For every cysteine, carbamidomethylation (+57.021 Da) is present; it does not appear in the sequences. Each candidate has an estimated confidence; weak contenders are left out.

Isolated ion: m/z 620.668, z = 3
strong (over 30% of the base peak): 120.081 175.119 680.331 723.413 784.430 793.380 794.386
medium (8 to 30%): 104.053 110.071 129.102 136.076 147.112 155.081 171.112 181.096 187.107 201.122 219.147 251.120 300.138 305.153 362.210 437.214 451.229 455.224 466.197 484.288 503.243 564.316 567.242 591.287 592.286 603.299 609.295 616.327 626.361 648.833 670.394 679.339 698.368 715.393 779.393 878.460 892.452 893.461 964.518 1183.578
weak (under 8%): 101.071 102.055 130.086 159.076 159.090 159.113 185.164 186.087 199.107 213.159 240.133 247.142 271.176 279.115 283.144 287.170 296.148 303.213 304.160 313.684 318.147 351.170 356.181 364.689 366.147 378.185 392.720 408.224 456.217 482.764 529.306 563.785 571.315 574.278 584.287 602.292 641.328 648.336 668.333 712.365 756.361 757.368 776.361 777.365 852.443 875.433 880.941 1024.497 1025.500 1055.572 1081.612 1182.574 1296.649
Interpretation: IRVN(deam)SVNPTVVLTDM(ox)GK
Assignment confidence: highly likely, 90%
Also possible: none
Theoretical neutral mass: 1858.9822 Da | Cleavages seen: 11 of 16 | Protein's organism: Mus musculus | Observed mass: 1858.982 Da
Matched peaks: 784.430 = b7; 680.331 = y6; 129.102 = y1-H2O; 104.053 = Imm-M; 567.242 = y5; 779.393 = y7; 670.394 = b6; 715.393 = y7-CH4SO; 484.288 = b4; 964.518 = b9-H2O; 503.243 = y5-CH4SO; 616.327 = y6-CH4SO; 878.460 = y8; 147.112 = y1; 187.107 = y2-NH3; 466.197 = y4; 482.764 = b9-H2O²⁺; 351.170 = y3; 287.170 = y3-CH4SO; 571.315 = b5; 130.086 = y1-NH3; 392.720 = b7²⁺; 1081.612 = b10

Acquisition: The sample was sourced from Mus musculus. The sample: genotype: wild type; material: lung; extract: integral membrane fraction (carbonate-extracted); time: adult. Protein digestion was performed with trypsin.